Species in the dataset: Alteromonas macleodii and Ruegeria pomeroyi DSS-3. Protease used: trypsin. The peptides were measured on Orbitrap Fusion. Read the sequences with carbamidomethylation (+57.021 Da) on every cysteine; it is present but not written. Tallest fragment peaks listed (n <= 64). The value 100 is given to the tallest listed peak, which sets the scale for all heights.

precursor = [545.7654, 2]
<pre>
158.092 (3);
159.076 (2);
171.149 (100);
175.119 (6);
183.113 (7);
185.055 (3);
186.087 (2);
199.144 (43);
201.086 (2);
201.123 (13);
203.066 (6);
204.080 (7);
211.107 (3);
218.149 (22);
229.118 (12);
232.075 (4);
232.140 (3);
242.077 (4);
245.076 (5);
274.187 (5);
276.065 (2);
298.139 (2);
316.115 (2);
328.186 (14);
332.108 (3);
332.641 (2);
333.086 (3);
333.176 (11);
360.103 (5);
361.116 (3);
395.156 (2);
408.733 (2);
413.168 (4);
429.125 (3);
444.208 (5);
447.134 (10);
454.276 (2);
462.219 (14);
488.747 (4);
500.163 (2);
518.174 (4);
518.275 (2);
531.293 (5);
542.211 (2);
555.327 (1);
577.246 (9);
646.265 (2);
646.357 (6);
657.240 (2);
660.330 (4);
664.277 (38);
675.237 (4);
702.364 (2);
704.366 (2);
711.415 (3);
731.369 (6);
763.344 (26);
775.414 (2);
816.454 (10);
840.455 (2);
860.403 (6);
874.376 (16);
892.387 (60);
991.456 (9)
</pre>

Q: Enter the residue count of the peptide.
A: A total of 10 residues.

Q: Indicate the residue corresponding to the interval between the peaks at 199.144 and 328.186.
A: The distance between the peaks is 129.042, which fits the residue mass of glutamate (E), 129.043.

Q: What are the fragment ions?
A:
mz,ion
218.15,y2
333.18,y3
462.22,y4
577.25,y5
664.28,y6
332.64,y6²⁺
763.34,y7
892.39,y8
991.46,y9
199.14,b2
328.19,b3
201.12,y2-NH3
444.21,y4-H2O
646.27,y6-H2O
874.38,y8-H2O
171.15,a2
185.06,internal SD-H2O
203.07,internal SD
211.11,internal VE-H2O
229.12,internal VE
245.08,internal DE
316.12,internal EDA
332.11,internal SDE
360.10,internal DED
447.13,internal SDED

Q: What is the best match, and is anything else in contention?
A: VVEVSDEDAK
How sure: confident

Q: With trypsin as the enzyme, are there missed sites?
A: No missed sites.

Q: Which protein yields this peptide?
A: Ribosome-binding ATPase YchF (ychF, Q5LV85, Ruegeria pomeroyi), residues 181 to 190.